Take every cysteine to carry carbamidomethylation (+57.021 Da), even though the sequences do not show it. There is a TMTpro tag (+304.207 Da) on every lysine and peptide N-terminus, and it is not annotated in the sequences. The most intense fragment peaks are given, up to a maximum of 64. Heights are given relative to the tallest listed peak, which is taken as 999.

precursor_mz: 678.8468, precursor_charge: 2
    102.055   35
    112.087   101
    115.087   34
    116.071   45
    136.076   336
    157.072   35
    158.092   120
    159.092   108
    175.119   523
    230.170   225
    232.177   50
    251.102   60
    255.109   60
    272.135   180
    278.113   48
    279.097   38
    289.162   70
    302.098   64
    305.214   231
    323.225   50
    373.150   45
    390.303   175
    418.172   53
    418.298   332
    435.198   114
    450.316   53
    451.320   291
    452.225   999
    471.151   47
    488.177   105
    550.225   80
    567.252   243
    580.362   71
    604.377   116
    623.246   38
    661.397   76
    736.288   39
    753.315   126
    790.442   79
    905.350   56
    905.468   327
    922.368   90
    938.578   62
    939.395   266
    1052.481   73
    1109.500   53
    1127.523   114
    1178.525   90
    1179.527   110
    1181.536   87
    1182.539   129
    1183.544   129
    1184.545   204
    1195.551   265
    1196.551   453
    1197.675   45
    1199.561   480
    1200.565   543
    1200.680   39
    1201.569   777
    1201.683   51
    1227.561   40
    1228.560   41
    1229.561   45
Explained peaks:
mz,ion
175.119,y1 +R
289.162,y2 +N
452.225,y3 +Y
567.252,y4 +D
753.315,y6 +GE
939.395,y7 +W
418.298,b1 +L
604.377,b2 +W
661.397,b3 +G
790.442,b4 +E
905.468,b5 +D
158.092,y1-NH3
272.135,y2-NH3
435.198,y3-NH3
550.225,y4-NH3
736.288,y6-NH3
922.368,y7-NH3
390.303,a1
251.102,int DY-CO
278.113,int YN
279.097,int DY
302.098,int GED
373.150,int WGE
488.177,int WGED
102.055,imm(E)
112.087,imm(R-NH3)
136.076,imm(Y)
159.092,imm(W)
305.214,tag ion
Candidate: LWGEDYNR
Confidence: confident, 99%
Molecular formula: C55[13C]7H90N14[15N]2O18
Precursor error: -0.3 ppm
Share of listed intensity explained: 51%
Bond coverage: 7 of 7
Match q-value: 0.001
Taxon: Mus musculus

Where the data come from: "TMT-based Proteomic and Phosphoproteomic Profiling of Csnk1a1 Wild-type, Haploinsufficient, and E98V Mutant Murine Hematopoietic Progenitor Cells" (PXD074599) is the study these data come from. Source species: Mus musculus. Sample conditions: material: hematopoietic progenitor cells; extract: total proteome; mixed genotypes: Csnk1a1 wild type, heterozygous floxed, haploinsufficient, E98V mutant; fraction: 28. The digesting enzyme was trypsin. Instrument: Orbitrap Exploris 480; fragmentation: HCD.